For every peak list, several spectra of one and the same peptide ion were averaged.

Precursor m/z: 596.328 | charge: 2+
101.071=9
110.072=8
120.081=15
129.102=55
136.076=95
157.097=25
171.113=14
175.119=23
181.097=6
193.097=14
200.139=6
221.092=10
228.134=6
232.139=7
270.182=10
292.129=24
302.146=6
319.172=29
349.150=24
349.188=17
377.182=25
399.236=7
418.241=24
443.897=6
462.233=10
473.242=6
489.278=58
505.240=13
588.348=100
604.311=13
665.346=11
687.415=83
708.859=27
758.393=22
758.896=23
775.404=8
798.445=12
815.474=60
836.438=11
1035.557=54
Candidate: [Carbamyl]-LGYQVVAVSGR (confidence 0.99)
Calculated monoisotopic mass: 1190.6408 Da
Organism: Escherichia coli
Fragment annotation: y6 588.348, immonium Y 136.076, y7 687.415, y8 815.474, y5 489.278, a1 129.102, y10 1035.557, y3 319.172, b3 377.182, b1 157.097, y4 418.241, int YQ 292.129, int GYQ 349.150, y1 175.119, a3 349.188, int GY-CO 193.097, int VA 171.113, b5 604.311, b4 505.240, y8-NH3 798.445, int GY 221.092, int VVA 270.182, immonium Q 101.071, y2 232.139, y8-H2O^2 399.236, y3-NH3 302.146, int QV 228.134, int QV-CO 200.139

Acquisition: The origin of the sample is Escherichia coli. Ions fragmented via HCD.